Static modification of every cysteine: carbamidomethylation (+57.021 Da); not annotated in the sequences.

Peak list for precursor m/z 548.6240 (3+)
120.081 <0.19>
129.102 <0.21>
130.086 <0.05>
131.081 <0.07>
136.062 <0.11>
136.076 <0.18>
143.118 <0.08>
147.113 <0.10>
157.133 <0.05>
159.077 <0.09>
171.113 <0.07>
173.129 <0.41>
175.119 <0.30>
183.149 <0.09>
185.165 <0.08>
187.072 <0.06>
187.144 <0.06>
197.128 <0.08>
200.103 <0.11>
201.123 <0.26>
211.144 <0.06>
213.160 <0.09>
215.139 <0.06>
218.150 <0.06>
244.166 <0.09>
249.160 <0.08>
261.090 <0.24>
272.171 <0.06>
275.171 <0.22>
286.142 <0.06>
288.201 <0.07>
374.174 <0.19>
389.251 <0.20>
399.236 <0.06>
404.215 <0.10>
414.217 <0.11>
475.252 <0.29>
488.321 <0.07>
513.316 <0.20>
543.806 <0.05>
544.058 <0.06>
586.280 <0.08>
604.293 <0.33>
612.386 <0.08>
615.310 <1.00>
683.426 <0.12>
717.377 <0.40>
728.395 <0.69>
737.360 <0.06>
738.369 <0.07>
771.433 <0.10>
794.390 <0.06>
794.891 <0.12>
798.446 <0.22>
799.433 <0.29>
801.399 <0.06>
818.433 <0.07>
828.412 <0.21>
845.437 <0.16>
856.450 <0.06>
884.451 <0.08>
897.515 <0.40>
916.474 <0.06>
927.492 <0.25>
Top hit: RLETDLAQLEAEGAK, probability 99%
Mods: none; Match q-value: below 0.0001; From protein: DNA-directed RNA polymerase subunit beta' (rpoC, Q0RRS9); Neutral mass: 1642.850 Da; Order taken from the database: R1-E3, T4-D5
Peaks accounted for: 129.102 is y1-H2O, 130.086 is y1-NH3, 147.113 is y1, 159.077 is EG-CO internal, 187.072 is EG internal, 200.103 is AQ internal, 201.123 is y2-NH3, 218.150 is y2, 275.171 is y3, 399.236 is b3, 404.215 is y4, 414.217 is y8-H2O^2, 475.252 is y5, 586.280 is y6-H2O, 604.293 is y6, 615.310 is b5, 717.377 is y7, 728.395 is b6, 771.433 is a7, 799.433 is b7, 828.412 is y8-NH3, 845.437 is y8, 916.474 is y9, 927.492 is b8
Apparently also in the isolation window: TVVDAVGLAPR [z=2] - 175.119 is y1, 272.171 is y2, 513.316 is y5, 612.386 is y6, 798.446 is y8, 897.515 is y9

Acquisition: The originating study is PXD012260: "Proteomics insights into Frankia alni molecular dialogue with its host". Organism(s): Frankia alni ACN14a. Experimental condition: strain: ACN14a. Proteins were subjected to digestion with trypsin. The spectra were recorded on Q Exactive.